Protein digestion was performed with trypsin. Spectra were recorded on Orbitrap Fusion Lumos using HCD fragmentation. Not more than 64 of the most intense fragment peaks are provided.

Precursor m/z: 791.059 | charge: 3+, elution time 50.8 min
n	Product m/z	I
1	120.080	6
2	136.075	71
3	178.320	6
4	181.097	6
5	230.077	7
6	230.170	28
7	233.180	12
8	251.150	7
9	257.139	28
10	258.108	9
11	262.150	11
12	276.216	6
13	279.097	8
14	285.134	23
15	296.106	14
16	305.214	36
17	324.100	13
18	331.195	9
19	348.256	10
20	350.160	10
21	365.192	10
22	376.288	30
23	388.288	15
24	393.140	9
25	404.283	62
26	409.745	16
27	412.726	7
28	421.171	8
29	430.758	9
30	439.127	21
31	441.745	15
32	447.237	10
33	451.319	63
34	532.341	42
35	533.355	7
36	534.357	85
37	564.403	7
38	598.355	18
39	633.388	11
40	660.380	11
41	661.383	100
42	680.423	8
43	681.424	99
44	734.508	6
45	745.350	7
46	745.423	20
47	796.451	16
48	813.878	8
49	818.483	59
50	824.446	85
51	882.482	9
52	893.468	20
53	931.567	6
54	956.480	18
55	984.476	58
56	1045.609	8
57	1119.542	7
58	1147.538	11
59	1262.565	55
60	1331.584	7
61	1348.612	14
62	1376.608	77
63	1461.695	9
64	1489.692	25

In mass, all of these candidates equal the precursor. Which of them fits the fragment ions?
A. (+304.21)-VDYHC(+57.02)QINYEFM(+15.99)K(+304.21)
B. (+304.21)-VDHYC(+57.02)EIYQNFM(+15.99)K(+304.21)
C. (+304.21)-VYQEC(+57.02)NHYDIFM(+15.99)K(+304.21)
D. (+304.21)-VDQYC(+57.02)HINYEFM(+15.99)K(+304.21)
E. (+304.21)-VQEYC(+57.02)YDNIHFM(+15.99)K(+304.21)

E
Match counts for b and y ions: 5 for A, 5 for B, 7 for C, 5 for D and 15 for E.

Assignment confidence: 99%
Fragment ions:
* 120.080 = F immonium
* 136.075 = Y immonium
* 230.077 = int. DN
* 251.150 = int. IH
* 257.139 = int. HF-CO
* 258.108 = int. QE
* 279.097 = int. YD
* 285.134 = int. HF
* 296.106 = int. YC(+57.02)-CO
* 305.214 = whole tag
* 324.100 = int. YC(+57.02)
* 365.192 = int. NIH
* 376.288 = a1
* 393.140 = int. YDN
* 404.283 = b1
* 409.745 = y4-CH4SO^2
* 421.171 = int. QEY
* 439.127 = int. C(+57.02)YD
* 441.745 = y4^2
* 451.319 = y1
* 532.341 = b2
* 534.357 = y2-CH4SO
* 598.355 = y2
* 633.388 = a3
* 661.383 = b3
* 681.424 = y3-CH4SO
* 745.423 = y3
* 796.451 = a4
* 813.878 = b10^2
* 818.483 = y4-CH4SO
* 824.446 = b4
* 882.482 = y4
* 931.567 = y5-CH4SO
* 956.480 = a5
* 984.476 = b5
* 1045.609 = y6-CH4SO
* 1119.542 = a6
* 1147.538 = b6
* 1262.565 = b7
* 1348.612 = a8
* 1376.608 = b8
* 1461.695 = a9
* 1489.692 = b9